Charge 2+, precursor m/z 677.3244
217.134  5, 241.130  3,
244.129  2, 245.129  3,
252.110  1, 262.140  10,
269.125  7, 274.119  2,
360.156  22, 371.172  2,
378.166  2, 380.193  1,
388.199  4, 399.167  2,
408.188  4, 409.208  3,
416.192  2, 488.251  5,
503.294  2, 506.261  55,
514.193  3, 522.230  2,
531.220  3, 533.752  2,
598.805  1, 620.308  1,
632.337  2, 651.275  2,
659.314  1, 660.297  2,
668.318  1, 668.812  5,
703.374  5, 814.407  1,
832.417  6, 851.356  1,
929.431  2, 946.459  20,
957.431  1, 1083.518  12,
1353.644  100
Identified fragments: 503.29 (y4) | 632.34 (y5) | 703.37 (y6) | 832.42 (y7) | 946.46 (y8) | 1083.52 (y9) | 598.81 (y10++) | 408.19 (b3) | 522.23 (b4) | 651.28 (b5) | 851.36 (b7) | 814.41 (y7-H2O) | 929.43 (y8-NH3) | 533.75 (y9-NH3++) | 380.19 (a3) | 668.32 (prec-H2O++) | 668.81 (prec-NH3++) | 1353.64 (prec)
Proposed sequence: [Formyl]-EIHNEAESQLR (probable, 85%)
Modified residues: formylation on the N-terminus | Molecular formula: C55H88N18O22 | Intensity explained: 55% | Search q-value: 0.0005 | Protein match: Fatty acid synthase subunit alpha (FAS2, P19097) | Protein positions: 1492-1502 | Precursor neutral mass: 1352.634 Da

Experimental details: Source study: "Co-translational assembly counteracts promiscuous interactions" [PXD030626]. Material from Saccharomyces cerevisiae was analysed. Sample conditions: material: affinity pull-down eluate. The protein sample was treated with trypsin for digestion. The mass spectrometer was Orbitrap Fusion Lumos. Note that fragments of known charge are reported as if singly charged.